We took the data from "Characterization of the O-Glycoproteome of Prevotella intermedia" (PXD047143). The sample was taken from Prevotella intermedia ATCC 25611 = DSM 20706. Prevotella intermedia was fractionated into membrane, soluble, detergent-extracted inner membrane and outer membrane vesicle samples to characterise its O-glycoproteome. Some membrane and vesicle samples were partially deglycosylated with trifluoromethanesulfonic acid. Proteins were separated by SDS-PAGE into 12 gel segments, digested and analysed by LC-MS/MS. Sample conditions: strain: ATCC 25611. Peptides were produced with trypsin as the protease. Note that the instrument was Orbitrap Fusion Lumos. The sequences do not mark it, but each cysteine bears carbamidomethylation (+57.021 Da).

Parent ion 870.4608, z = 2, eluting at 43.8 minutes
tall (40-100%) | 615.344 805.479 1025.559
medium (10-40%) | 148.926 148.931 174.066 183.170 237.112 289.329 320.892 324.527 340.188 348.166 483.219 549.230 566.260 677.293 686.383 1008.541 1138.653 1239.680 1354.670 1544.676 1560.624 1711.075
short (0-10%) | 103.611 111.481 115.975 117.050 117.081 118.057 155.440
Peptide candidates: {"ESGNITLPELAPSNGIK": "90%"}
Modifications: none | Calculated monoisotopic mass: 1738.9101 Da | Explained intensity: 41% | Bond coverage: 5 of 16 | Order not fixed by the main ion series: E1-I5, P8-L10, P12-K17
Peaks accounted for: 340.19 = internal LPE, 483.22 = b(5)-H2O, 615.34 = y(6), 686.38 = y(7), 1008.54 = y(10)-NH3, 1025.56 = y(10), 1138.65 = y(11), 1239.68 = y(12)